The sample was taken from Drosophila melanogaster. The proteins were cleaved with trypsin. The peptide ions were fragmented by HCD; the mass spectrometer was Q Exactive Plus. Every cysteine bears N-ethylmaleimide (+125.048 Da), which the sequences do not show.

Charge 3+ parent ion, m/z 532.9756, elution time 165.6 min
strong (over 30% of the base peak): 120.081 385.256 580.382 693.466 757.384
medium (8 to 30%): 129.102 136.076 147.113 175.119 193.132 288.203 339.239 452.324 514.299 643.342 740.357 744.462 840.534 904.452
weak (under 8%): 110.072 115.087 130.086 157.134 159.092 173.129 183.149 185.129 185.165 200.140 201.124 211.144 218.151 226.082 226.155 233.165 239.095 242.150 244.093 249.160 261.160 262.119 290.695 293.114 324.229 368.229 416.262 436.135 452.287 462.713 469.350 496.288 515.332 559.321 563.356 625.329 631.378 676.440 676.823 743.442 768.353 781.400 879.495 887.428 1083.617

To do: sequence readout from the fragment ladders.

Converting the precursor at m/z 532.9756 (3+) to neutral mass gives 1595.905 Da.

The y-ion series, read from the C-terminus, with a start of 19.018 (water plus a proton):
y1 175.119: +156.101 = R
y2 288.203: +113.084 = L/I
y3 385.256: +97.053 = P
y4 514.299: +129.043 = E
y5 643.342: +129.043 = E
y6 757.384: +114.042 = N
y7 904.452: +147.068 = F
Delta (MH+ - last y): 692.46 = a stretch that the mass alone does not identify

b-ion series, N-terminus onward, starting at 1.007 (a proton):
b2 226.155: +225.148 = perhaps K + P (order unknown)
b3 339.239: +113.084 = L/I
b4 452.324: +113.085 = L/I
b5 580.382: +128.058 = Q
b6 693.466: +113.084 = L/I
b7 840.534: +147.068 = F
b9 1083.617: +243.083 = perhaps D + Q, or E + N, or G + W (order unknown)

Combined: (225.148 Da)LLQLFNEEPLR. These steps give only the mass of each gap. I and L are not distinguished.

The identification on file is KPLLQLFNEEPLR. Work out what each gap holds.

225.148 = KP (calculated 225.148)
The whole peptide comes to 1595.904 Da, against 1595.905 measured.

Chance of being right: 0.99
Fragment annotation:
120.081: immonium F
175.119: y1
183.149: int(PL-CO)
193.132: y3(2+)
211.144: int(PL)
218.151: b4-NH3(2+)
226.082: int(NE-H2O)
226.155: b2
233.165: int(LF-CO)
242.150: int(LQ)
244.093: int(NE)
261.160: int(LF)
262.119: int(FN)
288.203: y2
290.695: b5(2+)
324.229: int(PLL)
339.239: b3
368.229: y3-NH3
385.256: y3
452.287: int(PLLQ)
452.324: b4
496.288: y4-H2O
514.299: y4
563.356: b5-NH3
580.382: b5
625.329: y5-H2O
643.342: y5
676.440: b6-NH3
693.466: b6
740.357: y6-NH3
757.384: y6
840.534: b7
887.428: y7-NH3
904.452: y7
1083.617: b9